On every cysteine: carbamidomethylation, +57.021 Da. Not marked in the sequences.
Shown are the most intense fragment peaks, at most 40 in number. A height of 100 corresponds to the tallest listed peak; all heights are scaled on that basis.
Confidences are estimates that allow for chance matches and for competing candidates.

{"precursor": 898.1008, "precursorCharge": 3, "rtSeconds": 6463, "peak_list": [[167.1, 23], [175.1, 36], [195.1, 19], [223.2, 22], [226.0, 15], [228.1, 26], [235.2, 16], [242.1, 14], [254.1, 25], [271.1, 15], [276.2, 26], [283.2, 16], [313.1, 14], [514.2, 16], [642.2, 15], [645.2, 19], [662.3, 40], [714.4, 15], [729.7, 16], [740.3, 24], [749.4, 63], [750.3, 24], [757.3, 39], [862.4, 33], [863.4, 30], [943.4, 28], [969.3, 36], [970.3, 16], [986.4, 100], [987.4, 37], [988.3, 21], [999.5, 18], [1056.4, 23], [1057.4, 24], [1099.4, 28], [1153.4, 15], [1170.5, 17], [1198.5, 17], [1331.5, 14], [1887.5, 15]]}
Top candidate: [+43.0058]-ARNEQDGGDLVYFQGHISPGVYAR
Confidence: 85%
Modified residues: carbamylation on the N-terminus
Elemental formula: C117H174N36O38
Mass error: +0.6 ppm
Intensity explained: 69%
Bond coverage: 15 of 23
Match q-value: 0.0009
Source protein: Pyruvate dehydrogenase E1 component (aceE, P0AFG9)
Location: 128-151
Species: Escherichia coli
Measured neutral mass: 2691.281 Da
Peak assignments: y1 = 175.1, y5(2+) = 283.2, y6 = 662.3, y7 = 749.4, y8 = 862.4, y9 = 999.5, y10 = 1056.4, y12 = 1331.5, b2 = 271.1, b4 = 514.2, b5 = 642.2, b6 = 757.3, b9 = 986.4, b10 = 1099.4, b11 = 1198.5, y2-H2O = 228.1, y6-NH3 = 645.2, b2-NH3 = 254.1, b6-NH3 = 740.3, b9-NH3 = 969.3, a11 = 1170.5, y7+i = 750.3, b9-NH3+i = 970.3, b9+i = 987.4

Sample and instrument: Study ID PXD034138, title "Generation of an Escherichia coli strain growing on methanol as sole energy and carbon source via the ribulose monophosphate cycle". The sample analysed here came from Escherichia coli. The sample: material: cells. Enzymatic digestion was performed using trypsin. Source instrument: Orbitrap Fusion Lumos. Fragment masses are of low resolution, good to about 0.5 m/z.